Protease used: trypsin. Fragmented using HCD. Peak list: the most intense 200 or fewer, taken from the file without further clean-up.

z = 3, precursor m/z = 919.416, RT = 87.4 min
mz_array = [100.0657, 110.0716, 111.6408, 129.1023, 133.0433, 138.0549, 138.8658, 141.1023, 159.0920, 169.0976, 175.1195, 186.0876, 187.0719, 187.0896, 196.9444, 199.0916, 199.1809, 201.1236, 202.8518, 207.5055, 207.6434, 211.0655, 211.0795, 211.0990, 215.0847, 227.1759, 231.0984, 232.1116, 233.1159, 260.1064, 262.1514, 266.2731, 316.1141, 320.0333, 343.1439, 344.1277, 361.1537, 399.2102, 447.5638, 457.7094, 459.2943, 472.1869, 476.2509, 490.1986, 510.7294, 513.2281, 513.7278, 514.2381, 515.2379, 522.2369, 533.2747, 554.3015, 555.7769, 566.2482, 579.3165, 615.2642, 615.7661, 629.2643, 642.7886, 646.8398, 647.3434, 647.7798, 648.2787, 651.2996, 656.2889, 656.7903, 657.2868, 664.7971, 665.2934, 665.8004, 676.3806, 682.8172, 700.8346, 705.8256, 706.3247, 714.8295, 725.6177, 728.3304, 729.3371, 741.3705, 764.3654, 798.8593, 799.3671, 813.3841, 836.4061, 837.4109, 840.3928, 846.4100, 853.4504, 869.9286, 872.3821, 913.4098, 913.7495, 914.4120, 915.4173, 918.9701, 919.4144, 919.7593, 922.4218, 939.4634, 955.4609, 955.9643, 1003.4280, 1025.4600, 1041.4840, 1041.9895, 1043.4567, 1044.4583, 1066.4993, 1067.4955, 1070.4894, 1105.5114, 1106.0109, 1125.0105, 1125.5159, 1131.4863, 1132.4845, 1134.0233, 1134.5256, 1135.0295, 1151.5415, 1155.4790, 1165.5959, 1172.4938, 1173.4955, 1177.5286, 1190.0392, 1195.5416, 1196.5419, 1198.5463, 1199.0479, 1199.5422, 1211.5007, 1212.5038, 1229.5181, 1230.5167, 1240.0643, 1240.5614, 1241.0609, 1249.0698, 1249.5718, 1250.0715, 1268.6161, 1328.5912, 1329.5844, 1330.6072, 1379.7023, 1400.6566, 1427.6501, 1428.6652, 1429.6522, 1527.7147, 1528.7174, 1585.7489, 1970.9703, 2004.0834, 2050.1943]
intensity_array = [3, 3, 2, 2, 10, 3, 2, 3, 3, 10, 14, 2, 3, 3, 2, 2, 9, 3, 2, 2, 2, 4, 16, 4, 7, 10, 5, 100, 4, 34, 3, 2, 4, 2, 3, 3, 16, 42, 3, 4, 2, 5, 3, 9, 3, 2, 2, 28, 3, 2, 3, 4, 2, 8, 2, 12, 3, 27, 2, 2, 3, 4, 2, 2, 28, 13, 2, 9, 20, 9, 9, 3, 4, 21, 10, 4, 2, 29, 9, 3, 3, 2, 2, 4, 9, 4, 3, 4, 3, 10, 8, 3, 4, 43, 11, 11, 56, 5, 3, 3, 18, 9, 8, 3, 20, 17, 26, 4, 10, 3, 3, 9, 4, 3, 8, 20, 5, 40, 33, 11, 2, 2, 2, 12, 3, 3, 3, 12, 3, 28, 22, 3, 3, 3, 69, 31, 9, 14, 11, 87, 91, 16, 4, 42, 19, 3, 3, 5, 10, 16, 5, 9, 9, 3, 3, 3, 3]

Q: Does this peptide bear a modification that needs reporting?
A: Yes, namely carbamidomethylation on C1.

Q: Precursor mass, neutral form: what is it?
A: The calculation (m/z − 1.00728) × 3 returns 2755.226 Da.

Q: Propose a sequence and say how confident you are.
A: C(cam)VTEGQGDRQPTVVGEEWVDDHSR
Reliability: high, 99%

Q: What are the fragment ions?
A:
232.1116: a2
1249.5718: y22^2 M+1
1249.0698: y22^2
1229.5181: y10
919.4144: precursor^3
914.4120: y7
1328.5912: y11
399.2102: y3
1134.0233: y20^2
260.1064: b2
1134.5256: y20^2 M+1
1230.5167: y10 M+1
728.3304: y6
1198.5463: y21^2
656.2889: b12-H2O^2
514.2381: y4
629.2643: y5
1043.4567: y8
1199.0479: y21^2 M+1
705.8256: b13-H2O^2
1041.4840: y18^2
665.2934: b12^2
1131.4863: b10
1329.5844: y11 M+1
955.4609: y16^2
1041.9895: y18^2 M+1
361.1537: b3
1250.0715: y22^2 M+2
1428.6652: b13
1240.5614: y22-H2O^2 M+1
175.1195: y1
656.7903: b12-H2O^2 M+1
615.2642: y10^2
1172.4938: y9
1135.0295: y20^2 M+2
915.4173: y7 M+1
1241.0609: y22-H2O^2 M+2
133.0433: a1
706.3247: b13-H2O^2 M+1
1427.6501: y12
490.1986: b4
1240.0643: y22-H2O^2
1527.7147: b14
1528.7174: b14 M+1
729.3371: y6 M+1
955.9643: y16^2 M+1
664.7971: y11^2
1105.5114: y19^2
665.8004: b12^2 M+1
1003.4280: b9
1125.5159: y20-NH3^2
566.2482: b10^2
1132.4845: b10 M+1
472.1869: b4-H2O
231.0984: internal-TE
1400.6566: a13
714.8295: b13^2
316.1141: internal-GEE
457.7094: y7^2
1044.4583: y8 M+1
913.7495: precursor-H2O^3 M+1
813.3841: y14^2
1106.0109: y19^2 M+1
233.1159: a2 M+1
343.1439: b3-H2O
615.7661: y10^2 M+1
1173.4955: y9 M+1
515.2379: y4 M+1
764.3654: b14^2
913.4098: precursor-H2O^3
159.0920: W immonium
1190.0392: y21-NH3^2
201.1236: internal-VT
1212.5038: y10-NH3
1211.5007: b11-NH3
262.1514: y2
1125.0105: y20-H2O^2
110.0716: H immonium
1199.5422: y21^2 M+2
187.0719: internal-EG
799.3671: y21^3
513.2281: y8-H2O^2
522.2369: y8^2
657.2868: b12-H2O^2 M+2
1155.4790: y9-NH3
513.7278: y8-H2O^2 M+1
186.0876: internal-GQ